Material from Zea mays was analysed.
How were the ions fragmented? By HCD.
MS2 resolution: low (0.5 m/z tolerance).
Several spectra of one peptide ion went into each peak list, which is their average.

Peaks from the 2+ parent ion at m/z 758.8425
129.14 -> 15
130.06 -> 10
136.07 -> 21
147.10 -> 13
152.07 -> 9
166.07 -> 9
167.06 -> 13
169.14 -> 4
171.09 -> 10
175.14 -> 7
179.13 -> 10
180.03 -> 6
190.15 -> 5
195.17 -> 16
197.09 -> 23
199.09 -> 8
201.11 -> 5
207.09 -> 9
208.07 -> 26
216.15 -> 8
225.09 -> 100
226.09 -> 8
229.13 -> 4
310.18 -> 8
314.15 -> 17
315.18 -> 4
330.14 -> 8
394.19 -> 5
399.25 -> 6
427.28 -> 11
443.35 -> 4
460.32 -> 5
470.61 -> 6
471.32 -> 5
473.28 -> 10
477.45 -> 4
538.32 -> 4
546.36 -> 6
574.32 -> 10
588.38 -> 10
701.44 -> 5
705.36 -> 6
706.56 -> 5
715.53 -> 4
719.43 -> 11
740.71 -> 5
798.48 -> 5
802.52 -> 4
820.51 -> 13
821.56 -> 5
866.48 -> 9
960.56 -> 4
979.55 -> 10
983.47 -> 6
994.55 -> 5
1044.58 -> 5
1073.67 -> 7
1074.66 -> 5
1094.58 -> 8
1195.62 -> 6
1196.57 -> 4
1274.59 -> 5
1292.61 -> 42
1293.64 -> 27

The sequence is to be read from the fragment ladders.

The neutral mass calculated from the precursor m/z 758.8425 and charge 2+ is 1515.670 Da.

y series, read from the C-terminus, starting from water plus a proton (19.018):
y1 147.10: +128.08 = K/Q
y2 310.18: +163.08 = Y
y3 473.28: +163.10 = Y
y4 588.38: +115.10 = D
y5 719.43: +131.05 = M
y6 866.48: +147.05 = F
y7 979.55: +113.07 = L/I
y8 1094.58: +115.03 = D
y9 1195.62: +101.04 = T
y10 1292.61: +96.99 = P
Remainder from the last y ion to MH+: 224.07 = a gap (could be H + S, in either order)

b fragments, read from the N-terminus, starting with one proton (1.007):
b2 225.09: +224.08 = a gap (could be H + S, in either order)
b 538.32: +313.23 = a gap of unknown composition
b 798.48: +260.16 = a gap (could be E + M, or F + L/I, or L/I + M(+15.99), or P + Y, in either order)
b 1044.58: +246.10 = a gap (could be D + M, or F + V, or M(+15.99) + V, in either order)
Gap from the last b ion to MH+ - H2O: 454.09 = a gap of unknown composition

Result: {224.08}PTDLFMDYY(K/Q), incomplete where a mass is shown. L stands for leucine or isoleucine, which have the same mass.

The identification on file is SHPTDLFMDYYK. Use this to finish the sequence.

Gap 224.08 -> SH (224.091)
The whole peptide comes to 1515.670 Da, against 1515.670 measured.

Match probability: 99%
Peak annotations: 147.10: y(1) +K, 310.18: y(2) +Y, 473.28: y(3) +Y, 588.38: y(4) +D, 719.43: y(5) +M, 866.48: y(6) +F, 979.55: y(7) +L, 1094.58: y(8) +D, 1195.62: y(9) +T, 1292.61: y(10) +P, 715.53: y(11)++ +H, 225.09: b(2) +SH, 538.32: b(5) +PTD, 798.48: b(7) +LF, 1044.58: b(9) +MD, 129.14: y(1)-H2O, 701.44: y(5)-H2O, 1274.59: y(10)-H2O, 207.09: b(2)-H2O, 197.09: a(2), 136.07: immonium Y, 1196.57: y(9) iso1, 1293.64: y(10) iso1